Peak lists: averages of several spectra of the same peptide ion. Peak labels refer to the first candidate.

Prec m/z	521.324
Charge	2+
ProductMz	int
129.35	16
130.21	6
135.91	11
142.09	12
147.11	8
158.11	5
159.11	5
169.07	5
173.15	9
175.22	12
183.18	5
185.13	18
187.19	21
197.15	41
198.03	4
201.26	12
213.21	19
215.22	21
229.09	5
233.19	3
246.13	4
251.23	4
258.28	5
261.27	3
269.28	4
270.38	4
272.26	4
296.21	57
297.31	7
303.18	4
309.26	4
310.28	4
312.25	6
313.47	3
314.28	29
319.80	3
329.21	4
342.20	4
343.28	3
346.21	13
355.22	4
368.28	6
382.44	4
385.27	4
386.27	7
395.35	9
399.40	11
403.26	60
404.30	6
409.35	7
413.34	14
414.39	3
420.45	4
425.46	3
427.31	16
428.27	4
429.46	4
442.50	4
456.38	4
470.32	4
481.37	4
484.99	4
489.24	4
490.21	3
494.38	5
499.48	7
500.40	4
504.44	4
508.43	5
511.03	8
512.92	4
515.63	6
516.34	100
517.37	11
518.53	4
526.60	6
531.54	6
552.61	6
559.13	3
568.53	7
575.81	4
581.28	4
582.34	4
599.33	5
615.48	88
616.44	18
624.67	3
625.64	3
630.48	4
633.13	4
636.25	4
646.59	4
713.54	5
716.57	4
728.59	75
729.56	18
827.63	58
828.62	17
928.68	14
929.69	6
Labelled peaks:
- y1 +R, 175.22
- y4 +GGG, 346.21
- y5 +G, 403.26
- y6 +I, 516.34
- y7 +V, 615.48
- y8 +L, 728.59
- y9 +V, 827.63
- y10 +T, 928.68
- b2 +IT, 215.22
- b3 +V, 314.28
- b4 +L, 427.31
- y4-NH3, 329.21
- y5-NH3, 386.27
- b2-H2O, 197.15
- b3-H2O, 296.21
- b4-H2O, 409.35
- b5-H2O, 508.43
- a2, 187.19
- a4, 399.40
- y5 13C, 404.30
- b4 13C, 428.27
- y6 13C, 517.37
- y7 13C, 616.44
- y8 13C, 729.56
- y9 13C, 828.62
- y10 13C, 929.69
Matches:
  ITVLVIGGGGR (99%)
Modified residues: none | Calculated monoisotopic mass: 1040.6342 Da | Cleavages seen: 8 of 10

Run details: The sample was prepared from Zea mays. Fragmentation: HCD. Low-resolution MS/MS; allow 0.5 m/z on fragment masses.